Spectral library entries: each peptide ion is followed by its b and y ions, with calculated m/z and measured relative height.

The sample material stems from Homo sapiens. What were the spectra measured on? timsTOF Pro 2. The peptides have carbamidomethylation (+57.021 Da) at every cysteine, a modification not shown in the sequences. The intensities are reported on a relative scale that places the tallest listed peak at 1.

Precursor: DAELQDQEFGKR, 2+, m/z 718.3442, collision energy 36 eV
316.114:0.46 b3
360.235:0.56 y3
429.198:0.75 b4
507.304:0.44 y4
636.346:0.09 y5
672.284:0.38 b6
764.405:0.44 y6
879.432:0.21 y7
1007.490:1.00 y8
1120.575:0.31 y9

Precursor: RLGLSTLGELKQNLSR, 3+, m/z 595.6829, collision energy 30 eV
262.151:0.16 y2
309.172:0.36 y5^2
373.219:0.27 y6^2
375.235:0.07 y3
399.745:0.07 b8^2
429.761:0.39 y7^2
440.298:0.33 b4
489.278:0.82 y4
494.283:0.48 y8^2
520.809:0.08 b10^2
522.793:0.58 y9^2
527.330:0.30 b5
579.336:0.24 y10^2
617.337:1.00 y5
628.378:0.78 b6
629.859:0.31 y11^2
648.885:0.40 b12^2
705.907:0.23 b13^2
741.462:0.07 b7
745.432:0.63 y6
758.428:0.79 y14^2
798.483:0.16 b8
814.970:0.37 y15^2
858.516:0.07 y7
927.526:0.67 b9
987.558:0.07 y8
1040.610:0.13 b10
1044.580:0.60 y9
1157.664:0.16 y10
1168.705:0.13 b11
1258.711:0.14 y11

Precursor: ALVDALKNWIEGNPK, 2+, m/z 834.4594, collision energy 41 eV
399.224:1.00 b4
544.273:0.41 y5
583.345:0.15 b6
657.357:0.89 y6
825.483:0.41 b8
957.479:0.15 y8
1011.562:0.17 b9
1085.574:0.20 y9
1198.658:0.17 y10
1310.710:0.17 b12
1384.722:0.32 y12

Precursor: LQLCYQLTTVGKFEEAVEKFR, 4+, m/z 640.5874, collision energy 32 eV
242.150:0.61 b2
355.234:0.14 b3
375.219:0.31 y6^2
450.282:0.44 y3
577.796:1.00 y9^2
579.325:0.50 y4
641.843:0.48 y10^2
670.354:0.49 y11^2
678.328:0.56 b5
678.393:0.26 y5
719.888:0.52 y12^2
749.430:0.29 y6
770.412:0.25 y13^2
877.478:0.83 y15^2
878.473:0.50 y7
941.507:0.42 y16^2
1007.516:0.74 y8
1023.039:0.76 y17^2
1154.584:0.37 y9
1277.656:0.25 b11
1282.679:0.12 y10
1339.700:0.15 y11

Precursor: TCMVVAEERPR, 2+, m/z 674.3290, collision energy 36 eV
393.126:0.79 b3
428.273:0.34 y3
492.194:0.29 b4
557.315:0.12 y4
686.358:0.57 y5
856.464:0.45 y7
955.532:0.24 y8
1076.486:0.23 b9
1086.572:1.00 y9

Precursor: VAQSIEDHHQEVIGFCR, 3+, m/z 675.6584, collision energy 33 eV
299.171:0.43 b3
386.203:0.54 b4
509.241:0.38 b9^2
539.240:0.54 y4
573.270:0.38 b10^2
573.280:0.43 y9^2
637.792:0.62 b11^2
641.809:0.76 y10^2
652.324:0.18 y5
687.326:0.31 b12^2
699.323:0.28 y11^2
751.392:0.20 y6
763.844:0.98 y12^2
820.386:0.43 y13^2
863.902:0.32 y14^2
880.435:0.39 y7
927.931:0.42 y15^2
963.450:0.39 y16^2
1008.493:1.00 y8
1145.533:0.21 b10
1145.552:0.11 y9
1274.576:0.22 b11

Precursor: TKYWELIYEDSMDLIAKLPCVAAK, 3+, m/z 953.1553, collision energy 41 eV
230.150:0.12 b2
289.187:0.33 y3
393.213:0.75 b3
479.281:0.54 y9^2
579.293:0.68 b4
592.365:0.34 y11^2
645.339:0.21 y6
649.879:0.41 y12^2
708.335:0.09 b5
758.423:0.52 y7
816.428:0.46 y15^2
821.419:0.90 b6
880.950:0.73 y16^2
886.518:0.22 y8
934.503:0.40 b7
957.555:0.20 y9
962.481:0.37 y17^2
1019.023:1.00 y18^2
1050.521:0.27 b17^2
1070.639:0.41 y10
1075.565:0.25 y19^2
1107.064:0.11 b18^2
1140.087:0.13 y20^2
1155.590:0.23 b19^2
1226.609:0.10 b9
1233.126:0.71 y21^2
1235.605:0.10 b20^2
1285.140:0.09 b21^2
1298.750:0.19 y12
1314.658:0.10 y22^2
1320.658:0.40 b22^2
1356.177:0.09 b23^2
1429.791:0.18 y13
1674.736:0.11 b13